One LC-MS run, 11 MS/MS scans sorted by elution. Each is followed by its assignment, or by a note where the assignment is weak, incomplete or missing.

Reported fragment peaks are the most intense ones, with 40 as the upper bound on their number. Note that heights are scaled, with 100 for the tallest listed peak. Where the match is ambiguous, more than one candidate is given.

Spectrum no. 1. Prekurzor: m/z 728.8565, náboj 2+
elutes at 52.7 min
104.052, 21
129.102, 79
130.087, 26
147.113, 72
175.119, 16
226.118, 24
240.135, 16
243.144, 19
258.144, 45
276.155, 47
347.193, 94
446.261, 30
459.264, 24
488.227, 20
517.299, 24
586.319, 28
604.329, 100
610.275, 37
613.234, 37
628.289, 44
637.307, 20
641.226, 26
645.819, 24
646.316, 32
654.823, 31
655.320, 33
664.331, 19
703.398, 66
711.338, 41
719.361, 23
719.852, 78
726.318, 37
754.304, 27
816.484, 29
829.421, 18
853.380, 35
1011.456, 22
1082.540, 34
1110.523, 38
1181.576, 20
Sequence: MNKNELVSAVAEK, carrying an aluminium ion in place of three protons (+23.958 Da) at an undetermined site
Posterior probability: 0.90
Peak identities: 104.052: imm. M, 129.102: y1-H2O, 130.087: y1-NH3, 147.113: y1, 243.144: int NK, 258.144: y2-H2O, 276.155: y2, 347.193: y3, 446.261: y4, 488.227: b4, 517.299: y5, 586.319: y6-H2O, 604.329: y6, 613.234: a5, 641.226: b5, 654.823: y12-NH3^2+, 655.320: y12-NH3^2+ 13C, 703.398: y7, 719.852: precursor-H2O^2+, 726.318: a6, 754.304: b6, 816.484: y8, 853.380: b7, 1011.456: b9, 1110.523: b10

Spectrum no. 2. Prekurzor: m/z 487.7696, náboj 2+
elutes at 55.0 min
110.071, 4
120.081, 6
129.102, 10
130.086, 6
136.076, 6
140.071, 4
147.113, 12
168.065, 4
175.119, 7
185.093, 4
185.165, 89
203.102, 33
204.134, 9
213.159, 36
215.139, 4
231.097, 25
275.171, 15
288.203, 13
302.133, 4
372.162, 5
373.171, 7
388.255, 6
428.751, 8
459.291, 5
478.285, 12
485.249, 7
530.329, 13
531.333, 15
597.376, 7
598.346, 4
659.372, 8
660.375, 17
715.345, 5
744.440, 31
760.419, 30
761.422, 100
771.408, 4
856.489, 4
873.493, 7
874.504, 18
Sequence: TEFSHIIK
Posterior probability: 0.99
Modifications: none | Mass error: +1.4 ppm | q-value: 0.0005 | Cleavage: one end was not made by the enzyme
Peak identities: 110.071: imm. H, 120.081: imm. F, 129.102: y1-H2O, 130.086: y1-NH3, 147.113: y1, 203.102: a2, 231.097: b2, 485.249: int FSHI, 597.376: y5, 715.345: b6, 744.440: y6, 873.493: y7

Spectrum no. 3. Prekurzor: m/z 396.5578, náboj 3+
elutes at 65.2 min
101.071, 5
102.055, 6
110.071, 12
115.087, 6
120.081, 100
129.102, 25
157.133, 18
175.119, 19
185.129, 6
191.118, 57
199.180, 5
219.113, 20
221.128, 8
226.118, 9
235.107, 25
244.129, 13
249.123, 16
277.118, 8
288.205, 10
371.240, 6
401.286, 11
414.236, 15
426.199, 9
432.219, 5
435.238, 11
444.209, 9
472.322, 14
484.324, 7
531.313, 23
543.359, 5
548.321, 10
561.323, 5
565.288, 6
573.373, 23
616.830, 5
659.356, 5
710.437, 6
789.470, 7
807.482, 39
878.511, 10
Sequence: KDGLPQIM[+15.9949]IR picked at isotope +1
Posterior probability: 0.99
Modifications: oxidation on M8 | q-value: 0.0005
Peak identities: 101.071: imm. Q, 175.119: y1, 226.118: b2-H2O, 244.129: b2, 288.205: y2, 371.240: y3-CH4SO, 414.236: b4, 435.238: y3, 484.324: y4-CH4SO, 548.321: y4, 659.356: y5-NH3

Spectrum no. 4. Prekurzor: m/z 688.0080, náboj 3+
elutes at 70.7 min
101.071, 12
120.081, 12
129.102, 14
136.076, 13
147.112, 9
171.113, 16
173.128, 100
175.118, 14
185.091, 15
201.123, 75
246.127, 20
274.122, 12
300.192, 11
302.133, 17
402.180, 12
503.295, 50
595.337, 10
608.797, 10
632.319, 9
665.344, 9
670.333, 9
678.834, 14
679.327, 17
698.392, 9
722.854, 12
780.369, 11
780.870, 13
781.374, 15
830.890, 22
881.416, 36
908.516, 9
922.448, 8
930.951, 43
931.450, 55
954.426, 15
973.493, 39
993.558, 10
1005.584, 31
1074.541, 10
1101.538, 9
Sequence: TVVTTDDIASSPLEDREGR picked at isotope +1
Posterior probability: 0.99
Modifications: none | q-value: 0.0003
Peak identities: 173.128: a2, 175.118: y1, 185.091: int SP, 201.123: b2, 300.192: b3, 608.797: y11^2+, 632.319: y5, 665.344: y12^2+, 722.854: y13^2+, 780.369: y14^2+, 780.870: y14^2+ 13C, 781.374: y14^2+ 13C2, 830.890: y15^2+, 881.416: y16^2+, 922.448: y17-NH3^2+, 930.951: y17^2+, 931.450: y17^2+ 13C

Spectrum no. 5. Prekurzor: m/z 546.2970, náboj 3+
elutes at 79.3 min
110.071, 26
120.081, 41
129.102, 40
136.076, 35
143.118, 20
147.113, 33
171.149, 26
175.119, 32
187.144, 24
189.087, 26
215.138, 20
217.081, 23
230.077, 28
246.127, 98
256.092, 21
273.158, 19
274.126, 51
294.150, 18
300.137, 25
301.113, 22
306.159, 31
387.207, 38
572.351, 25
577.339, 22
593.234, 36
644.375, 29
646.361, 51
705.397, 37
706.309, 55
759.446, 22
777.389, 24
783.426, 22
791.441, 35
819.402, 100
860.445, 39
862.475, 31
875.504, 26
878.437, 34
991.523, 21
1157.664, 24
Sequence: AN[+0.9840]GVHPTVTLTPMAVK
Posterior probability: 0.90
Modifications: deamidation on N2 | Mass error: +2.3 ppm | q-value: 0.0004
Peak identities: 110.071: imm. H, 129.102: y1-H2O, 147.113: y1, 273.158: y5^2+, 300.137: int PMA, 646.361: y6, 759.446: y7, 777.389: b8, 783.426: y15^2+, 878.437: b9, 991.523: b10, 1157.664: y11

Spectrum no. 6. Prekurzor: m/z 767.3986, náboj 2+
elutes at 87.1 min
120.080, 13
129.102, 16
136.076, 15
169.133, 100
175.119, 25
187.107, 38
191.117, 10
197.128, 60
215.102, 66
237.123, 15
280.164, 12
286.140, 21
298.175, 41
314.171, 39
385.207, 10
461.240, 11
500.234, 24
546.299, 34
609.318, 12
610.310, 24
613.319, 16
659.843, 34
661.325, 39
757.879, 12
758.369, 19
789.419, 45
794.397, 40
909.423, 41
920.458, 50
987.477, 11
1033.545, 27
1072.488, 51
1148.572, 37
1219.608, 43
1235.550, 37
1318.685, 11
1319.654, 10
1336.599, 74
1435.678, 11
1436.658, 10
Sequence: DVVADLMKDGQVSR picked at isotope +1
Posterior probability: 0.90
Modifications: none | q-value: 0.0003
Peak identities: 175.119: y1, 187.107: a2, 215.102: b2, 286.140: int VAD, 314.171: b3, 385.207: b4, 500.234: b5, 546.299: y5, 610.310: y11^2+, 613.319: b6, 659.843: y12^2+, 661.325: y6, 757.879: precursor-H2O^2+, 758.369: precursor-NH3^2+, 789.419: y7, 920.458: y8, 987.477: b9, 1033.545: y9, 1148.572: y10, 1219.608: y11, 1318.685: y12

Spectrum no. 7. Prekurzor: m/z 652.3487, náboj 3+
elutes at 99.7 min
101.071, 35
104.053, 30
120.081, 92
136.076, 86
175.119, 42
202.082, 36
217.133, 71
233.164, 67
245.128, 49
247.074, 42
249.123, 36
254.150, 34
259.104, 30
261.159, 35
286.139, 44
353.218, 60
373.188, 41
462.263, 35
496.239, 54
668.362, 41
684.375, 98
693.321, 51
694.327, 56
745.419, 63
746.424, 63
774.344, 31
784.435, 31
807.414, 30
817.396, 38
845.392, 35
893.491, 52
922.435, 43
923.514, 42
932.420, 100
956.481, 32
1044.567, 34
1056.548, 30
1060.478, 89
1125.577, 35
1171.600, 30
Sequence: SNGQSLPVQIIHSVTSMR picked at isotope +1
Posterior probability: 0.85
Modifications: none | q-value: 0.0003
Peak identities: 101.071: imm. Q, 104.053: imm. M, 175.119: y1, 202.082: b2, 259.104: b3, 684.375: y12^2+, 784.435: y14^2+, 817.396: y7

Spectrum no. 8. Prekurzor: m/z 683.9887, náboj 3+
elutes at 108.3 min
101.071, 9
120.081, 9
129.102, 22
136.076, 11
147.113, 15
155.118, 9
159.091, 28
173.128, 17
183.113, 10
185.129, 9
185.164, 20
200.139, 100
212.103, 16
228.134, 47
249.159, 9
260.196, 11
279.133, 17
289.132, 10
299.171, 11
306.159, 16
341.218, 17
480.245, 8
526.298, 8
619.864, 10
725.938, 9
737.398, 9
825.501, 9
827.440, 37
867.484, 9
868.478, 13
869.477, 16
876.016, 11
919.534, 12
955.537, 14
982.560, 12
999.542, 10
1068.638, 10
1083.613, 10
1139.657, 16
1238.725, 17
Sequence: WFADN[+0.9840]AEYGQLLHEDLK
Posterior probability: 0.35
Peak identities: 101.071: imm. Q, 120.081: imm. F, 129.102: y1-H2O, 136.076: imm. Y, 147.113: y1, 159.091: imm. W, 260.196: y2, 306.159: a2, 867.484: y7

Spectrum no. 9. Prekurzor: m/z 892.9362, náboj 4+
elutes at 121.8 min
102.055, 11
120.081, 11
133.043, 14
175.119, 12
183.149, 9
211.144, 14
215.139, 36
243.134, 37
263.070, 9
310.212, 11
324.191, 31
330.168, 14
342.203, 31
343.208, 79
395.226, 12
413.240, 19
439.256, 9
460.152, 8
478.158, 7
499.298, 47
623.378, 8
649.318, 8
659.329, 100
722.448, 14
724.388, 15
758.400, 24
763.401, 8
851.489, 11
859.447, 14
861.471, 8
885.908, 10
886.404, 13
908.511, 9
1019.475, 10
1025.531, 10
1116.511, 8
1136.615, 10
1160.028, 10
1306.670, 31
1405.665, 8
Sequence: EIVAPLVEGLDLSNEAFPHMSVAEC[+57.0215]TVC[+57.0215]GVPAR picked at isotope +1
Posterior probability: 0.98
Modifications: carbamidomethylation on C25 and carbamidomethylation on C28 | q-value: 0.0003
Peak identities: 102.055: a1, 120.081: imm. F, 133.043: imm. C(cam), 175.119: y1, 183.149: int PL-CO, 211.144: int PL, 215.139: a2, 243.134: b2, 310.212: int PLV, 324.191: b3-H2O, 330.168: y6^2+, 342.203: b3, 343.208: y3, 395.226: b4-H2O, 413.240: b4, 439.256: int PLVE, 499.298: y5, 623.378: b6, 659.329: y6, 722.448: b7, 758.400: y7, 851.489: b8, 859.447: y8, 885.908: y16^2+, 886.404: y16^2+ 13C, 908.511: b9, 1019.475: y9, 1116.511: y20^2+, 1136.615: b11, 1160.028: y21^2+, 1405.665: y13

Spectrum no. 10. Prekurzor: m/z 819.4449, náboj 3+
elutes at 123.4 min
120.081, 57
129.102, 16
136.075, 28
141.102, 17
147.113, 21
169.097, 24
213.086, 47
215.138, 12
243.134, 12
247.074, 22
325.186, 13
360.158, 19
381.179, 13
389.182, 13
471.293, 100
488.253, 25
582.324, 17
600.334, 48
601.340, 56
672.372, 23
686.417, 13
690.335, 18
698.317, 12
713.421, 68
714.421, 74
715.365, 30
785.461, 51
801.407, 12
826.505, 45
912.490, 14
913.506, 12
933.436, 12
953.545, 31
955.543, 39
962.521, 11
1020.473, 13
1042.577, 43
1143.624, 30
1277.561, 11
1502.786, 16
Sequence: LAGM[+15.9949]VLIAPAPDFTSELIEPNLK picked at isotope +1
Posterior probability: 0.99
Modifications: oxidation on M4 | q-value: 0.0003
Peak identities: 120.081: imm. F, 129.102: y1-H2O, 141.102: int AP-CO, 147.113: y1, 169.097: int AP, 213.086: int PD, 215.138: int EL-CO, 243.134: int EL, 325.186: b4-CH4SO, 360.158: int PDF, 381.179: int PAPD, 389.182: b4, 471.293: y4, 488.253: b5, 582.324: y5-H2O, 600.334: y5, 601.340: b6, 713.421: y6, 714.421: b7, 785.461: b8, 826.505: y7, 953.545: b10, 955.543: y8, 1042.577: y9, 1143.624: y10, 1502.786: y13

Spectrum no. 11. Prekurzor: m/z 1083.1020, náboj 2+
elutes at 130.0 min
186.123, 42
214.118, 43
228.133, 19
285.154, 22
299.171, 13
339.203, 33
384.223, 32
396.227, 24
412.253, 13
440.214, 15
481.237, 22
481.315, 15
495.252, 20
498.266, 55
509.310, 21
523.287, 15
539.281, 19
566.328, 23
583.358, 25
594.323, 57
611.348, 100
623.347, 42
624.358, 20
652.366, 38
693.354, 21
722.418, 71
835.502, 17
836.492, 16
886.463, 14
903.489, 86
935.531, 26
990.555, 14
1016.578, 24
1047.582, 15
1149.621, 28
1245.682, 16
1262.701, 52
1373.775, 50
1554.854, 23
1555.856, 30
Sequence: LAAQNIPNIDVLPIQGINVY
Posterior probability: 0.90
Modifications: none | Mass error: +0.1 ppm | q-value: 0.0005 | Cleavage: one end was not made by the enzyme
Peak identities: 186.123: int NV-CO, 214.118: int NV, 228.133: int NI, 285.154: int GIN, 299.171: int IQG, 339.203: int PIQ, 384.223: b4, 412.253: int IQGI, 440.214: int PNID, 481.237: b5-NH3, 498.266: b5, 509.310: int PIQGI, 539.281: int PNIDV, 583.358: a6, 594.323: b6-NH3, 611.348: b6, 623.347: int PIQGIN, 652.366: int PNIDVL, 693.354: y6, 886.463: y8-NH3, 903.489: y8, 935.531: b9, 1016.578: y9, 1149.621: b11, 1245.682: b12-NH3, 1262.701: b12, 1554.854: y14, 1555.856: y14 13C

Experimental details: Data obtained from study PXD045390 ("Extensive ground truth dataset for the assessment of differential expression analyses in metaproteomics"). Proteins were digested with trypsin. The instrument was Orbitrap Exploris 480, and the fragmentation method was HCD.